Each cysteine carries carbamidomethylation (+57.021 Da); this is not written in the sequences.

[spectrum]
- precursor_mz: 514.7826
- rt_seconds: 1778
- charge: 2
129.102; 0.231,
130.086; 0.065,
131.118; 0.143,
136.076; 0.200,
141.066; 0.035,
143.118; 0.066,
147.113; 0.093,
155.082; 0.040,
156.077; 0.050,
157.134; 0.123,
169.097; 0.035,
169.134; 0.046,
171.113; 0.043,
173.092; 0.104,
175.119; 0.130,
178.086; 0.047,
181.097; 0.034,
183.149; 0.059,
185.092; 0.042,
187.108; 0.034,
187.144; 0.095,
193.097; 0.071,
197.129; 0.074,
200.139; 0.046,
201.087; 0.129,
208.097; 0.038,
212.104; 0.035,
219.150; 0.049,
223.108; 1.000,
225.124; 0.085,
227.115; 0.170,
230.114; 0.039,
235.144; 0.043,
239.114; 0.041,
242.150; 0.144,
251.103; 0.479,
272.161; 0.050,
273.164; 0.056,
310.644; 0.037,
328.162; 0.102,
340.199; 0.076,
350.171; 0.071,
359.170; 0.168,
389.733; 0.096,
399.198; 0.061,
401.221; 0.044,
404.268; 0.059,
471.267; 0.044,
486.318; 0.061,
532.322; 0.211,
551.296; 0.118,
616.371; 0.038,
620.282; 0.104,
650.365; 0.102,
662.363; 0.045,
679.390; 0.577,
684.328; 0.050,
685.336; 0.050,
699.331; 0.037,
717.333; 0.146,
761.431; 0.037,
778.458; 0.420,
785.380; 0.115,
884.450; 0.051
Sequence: SYVFQTRK 0.99
Mods: none
Elemental formula: C47H73N13O13
Calculated monoisotopic mass: 1027.5451 Da
Mass error: +5.4 ppm
Bond coverage: 5 of 7
Species: Homo sapiens
Observed mass: 1027.551 Da
Peak assignments: 147.113 y1 +K, 532.322 y4 +QTR, 679.390 y5 +F, 340.199 y5^2, 778.458 y6 +V, 389.733 y6^2, 471.267 y7^2 +Y, 251.103 b2 +SY, 350.171 b3 +V, 129.102 y1-18, 130.086 y1-17, 662.363 y5-17, 761.431 y6-17, 223.108 a2, 212.104 internal QT-18, 230.114 internal QT, 136.076 immonium Y

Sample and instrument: Taxon: Homo sapiens. Conditions of this sample: material: lens fiber cells; extract: urea-insoluble fraction; lens region: inner nucleus. The proteins had been digested by trypsin. Fragment spectra were generated by HCD and measured on Q Exactive.